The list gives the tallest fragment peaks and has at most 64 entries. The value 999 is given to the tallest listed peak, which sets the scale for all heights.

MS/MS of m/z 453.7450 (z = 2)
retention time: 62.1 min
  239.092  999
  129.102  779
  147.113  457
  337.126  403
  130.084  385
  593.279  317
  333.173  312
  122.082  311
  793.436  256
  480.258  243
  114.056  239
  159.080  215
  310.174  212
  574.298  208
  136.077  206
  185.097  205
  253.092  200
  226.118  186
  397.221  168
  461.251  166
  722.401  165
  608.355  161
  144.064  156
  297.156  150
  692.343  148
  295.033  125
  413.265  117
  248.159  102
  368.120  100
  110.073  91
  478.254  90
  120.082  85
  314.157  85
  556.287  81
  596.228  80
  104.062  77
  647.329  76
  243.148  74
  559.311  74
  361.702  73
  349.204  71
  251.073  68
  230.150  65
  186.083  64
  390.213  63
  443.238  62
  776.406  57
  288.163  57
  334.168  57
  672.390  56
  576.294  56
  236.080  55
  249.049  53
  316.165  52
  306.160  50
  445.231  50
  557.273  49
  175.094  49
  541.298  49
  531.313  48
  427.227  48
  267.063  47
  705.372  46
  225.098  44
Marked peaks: b1 114.056 | imm F 120.082 | y1-H2O 129.102 | y1 147.113 | y2-NH3 316.165 | y5(2+) 361.702 | int(NKF) 390.213 | y6(2+) 397.221 | b4 427.227 | precursor-NH3(2+) 445.231 | int(ANKF) 461.251 | y3 480.258 | b5-H2O 556.287 | b5-NH3 557.273 | b5 574.298 | int(NKFW) 576.294 | y4 608.355 | y5-NH3 705.372 | y5 722.401 | y6-NH3 776.406 | y6 793.436
Shortlist:
1. [Acetyl]-AANKFWK: 99%
Modified residues: acetylation on the N-terminus
Chemical formula: C44H63N11O10
Calculated mass: 905.4759 Da
Mass error: -0.5 ppm
Backbone bonds with an ion: 6 of 6
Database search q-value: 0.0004
Measured neutral mass: 905.475 Da

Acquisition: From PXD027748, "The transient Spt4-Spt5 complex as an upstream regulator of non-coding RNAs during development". Derived from Paramecium tetraurelia. Anti-FLAG M2 agarose immunoprecipitation from whole-cell lysates, glycine or 3xFLAG peptide elution; TCEP reduction, MMTS blocking, trypsin digestion; nanoACQUITY RP-18 nano-LC, 160 min ACN gradient, Q Exactive data-dependent MS/MS. Experimental condition: material: whole-cell extract; time: beginning of sexual cycle (meiosis); medium: WGP medium, then starved; extract: anti-FLAG immunoprecipitate. Protease: trypsin. Mass spectrometer: Q Exactive.